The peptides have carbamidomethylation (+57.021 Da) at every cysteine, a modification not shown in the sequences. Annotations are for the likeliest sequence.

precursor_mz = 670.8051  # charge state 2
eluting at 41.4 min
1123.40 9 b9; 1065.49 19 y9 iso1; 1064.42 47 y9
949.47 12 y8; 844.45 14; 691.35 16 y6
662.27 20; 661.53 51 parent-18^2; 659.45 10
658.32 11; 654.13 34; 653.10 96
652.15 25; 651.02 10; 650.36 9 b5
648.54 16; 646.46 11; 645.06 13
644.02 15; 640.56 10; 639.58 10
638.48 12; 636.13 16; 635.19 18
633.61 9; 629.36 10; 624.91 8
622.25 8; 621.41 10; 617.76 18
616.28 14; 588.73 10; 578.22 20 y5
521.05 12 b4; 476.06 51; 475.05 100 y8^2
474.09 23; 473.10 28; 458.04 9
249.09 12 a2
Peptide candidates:
* LYDEELCEAAK, firm
Modifications: only the fixed ones; Matched intensity: 36%; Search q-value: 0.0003; Precursor neutral mass: 1339.596 Da

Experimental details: Proteins were digested with trypsin. Dissociation method: CID. MS2 resolution: low (0.5 m/z tolerance).